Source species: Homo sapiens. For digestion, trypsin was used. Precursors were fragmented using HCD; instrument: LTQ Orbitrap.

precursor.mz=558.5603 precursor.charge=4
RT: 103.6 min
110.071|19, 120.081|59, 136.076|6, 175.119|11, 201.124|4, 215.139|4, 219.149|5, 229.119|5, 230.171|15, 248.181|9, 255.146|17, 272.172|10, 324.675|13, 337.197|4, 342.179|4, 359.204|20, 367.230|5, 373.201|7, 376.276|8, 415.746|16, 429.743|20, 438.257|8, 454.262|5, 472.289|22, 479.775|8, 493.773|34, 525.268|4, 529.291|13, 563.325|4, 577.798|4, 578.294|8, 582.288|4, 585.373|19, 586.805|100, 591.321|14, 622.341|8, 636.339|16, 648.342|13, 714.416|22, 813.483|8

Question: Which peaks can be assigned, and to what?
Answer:
mz,ion
175.12,y1 +R
272.17,y2 +P
359.20,y3 +S
472.29,y4 +L
585.37,y5 +L
714.42,y6 +E
813.48,y7 +V
622.34,y17(3+)
367.23,b1 +(+229.16)-H
454.26,b2 +S
591.32,b3 +H
648.34,b4 +G
324.68,b4(2+)
373.20,b5(2+) +P
429.74,b6(2+) +L
493.77,b7(2+) +Q
529.29,b8(2+) +A
586.81,b9(2+) +D
636.34,b10(2+) +V
255.15,y2-NH3
342.18,y3-NH3
577.80,b9-H2O(2+)
578.29,b9-NH3(2+)
563.33,a3
201.12,int LS
229.12,int VE
525.27,int PLQAD
110.07,imm. H
120.08,imm. F
230.17,cleaved tag

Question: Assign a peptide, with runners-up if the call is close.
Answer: (+229.16)-HSHGPLQADVFVELLSPR
Est. probability: 0.99

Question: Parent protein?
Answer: Bromodomain adjacent to zinc finger domain protein 1A (BAZ1A, Q9NRL2), residues 1338 to 1355.

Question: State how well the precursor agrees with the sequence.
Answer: The calculated m/z comes out at 558.5588, for an error of +2.7 ppm.

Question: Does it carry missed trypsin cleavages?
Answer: No, none.

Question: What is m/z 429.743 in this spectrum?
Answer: Identity of m/z 429.743: b6(2+) - the first 6 residues (HSHGPL), charge 2+.